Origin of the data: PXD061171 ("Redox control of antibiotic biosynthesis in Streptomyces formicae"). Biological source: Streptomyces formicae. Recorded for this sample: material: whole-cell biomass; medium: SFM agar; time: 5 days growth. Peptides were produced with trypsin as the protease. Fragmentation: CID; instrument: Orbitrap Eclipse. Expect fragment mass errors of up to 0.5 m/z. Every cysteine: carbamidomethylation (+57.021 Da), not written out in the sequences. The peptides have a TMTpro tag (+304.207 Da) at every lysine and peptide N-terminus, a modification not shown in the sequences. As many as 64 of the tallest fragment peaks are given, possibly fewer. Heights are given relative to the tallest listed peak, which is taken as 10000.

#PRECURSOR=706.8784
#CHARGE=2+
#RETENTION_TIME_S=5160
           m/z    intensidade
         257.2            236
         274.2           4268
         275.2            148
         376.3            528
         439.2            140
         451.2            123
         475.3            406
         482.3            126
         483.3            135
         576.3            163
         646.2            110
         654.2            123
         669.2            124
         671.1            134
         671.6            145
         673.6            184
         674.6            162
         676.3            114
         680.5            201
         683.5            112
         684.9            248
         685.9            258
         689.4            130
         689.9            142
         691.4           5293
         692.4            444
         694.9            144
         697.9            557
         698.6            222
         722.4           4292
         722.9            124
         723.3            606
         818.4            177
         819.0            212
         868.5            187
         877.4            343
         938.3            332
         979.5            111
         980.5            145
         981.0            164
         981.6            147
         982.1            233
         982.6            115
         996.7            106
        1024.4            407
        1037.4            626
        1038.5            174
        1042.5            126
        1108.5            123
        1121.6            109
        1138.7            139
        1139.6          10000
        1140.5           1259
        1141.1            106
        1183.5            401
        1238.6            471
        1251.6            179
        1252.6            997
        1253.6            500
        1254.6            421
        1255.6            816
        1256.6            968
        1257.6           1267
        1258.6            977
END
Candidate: AVTDWFDVR
Estimated probability: 0.99
Runners-up: none
Modifications: only the fixed ones | Intensity explained: 70% | Backbone bonds with an ion: 7 of 8 | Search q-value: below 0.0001 | Protein: Acetoacetyl-CoA synthetase (KY5_1122c, A0A291Q302) | Protein positions: 59-67
Assignments: y2-NH3 = 257.2; y2 = 274.2; b1 = 376.3; b2 = 475.3; b4 = 691.4; b4 isotope = 692.4; prec-H2O(2+) = 697.9; y5 = 722.4; b5 = 877.4; y7 = 938.3; b6 = 1024.4; y8 = 1037.4; y8 isotope = 1038.5; b7 = 1139.6; b7 isotope = 1140.5; b8 = 1238.6